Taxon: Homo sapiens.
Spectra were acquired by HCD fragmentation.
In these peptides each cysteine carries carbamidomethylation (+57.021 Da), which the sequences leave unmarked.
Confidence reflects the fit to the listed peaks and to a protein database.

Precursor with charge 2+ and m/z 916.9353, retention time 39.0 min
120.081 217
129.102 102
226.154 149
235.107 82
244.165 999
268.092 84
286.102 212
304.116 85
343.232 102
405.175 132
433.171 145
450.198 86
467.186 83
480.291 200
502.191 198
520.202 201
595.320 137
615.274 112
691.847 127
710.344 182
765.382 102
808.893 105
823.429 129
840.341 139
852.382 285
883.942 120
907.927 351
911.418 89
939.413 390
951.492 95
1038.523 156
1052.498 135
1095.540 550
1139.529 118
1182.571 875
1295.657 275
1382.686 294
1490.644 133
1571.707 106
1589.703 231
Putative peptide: ESSFSLSGSQIDDHVPK
Posterior probability: 99%
Mods: none; Mass error: -1.5 ppm; Bond coverage: 14 of 16; Protein match: Dihydropyrimidinase-related protein 5 (DPYSL5, Q9BPU6); Position in protein: 530-546; Measured neutral mass: 1831.856 Da; Stretches of unproven order: E1-S2, P16-K17
Assignments:
m/z 120.081: imm(F)
m/z 129.102: y1-H2O+
m/z 226.154: y2-H2O+
m/z 235.107: int. SF
m/z 244.165: y2+
m/z 286.102: b3-H2O+
m/z 304.116: b3+
m/z 343.232: y3+
m/z 433.171: b4-H2O+
m/z 467.186: int. DDHV
m/z 480.291: y4+
m/z 520.202: b5-H2O+
m/z 595.320: y5+
m/z 691.847: y13++
m/z 710.344: y6+
m/z 765.382: y14++
m/z 808.893: y15++
m/z 823.429: y7+
m/z 907.927: p-H2O++
m/z 951.492: y8+
m/z 1038.523: y9+
m/z 1095.540: y10+
m/z 1182.571: y11+
m/z 1295.657: y12+
m/z 1382.686: y13+
m/z 1490.644: b14+
m/z 1571.707: b15-H2O+
m/z 1589.703: b15+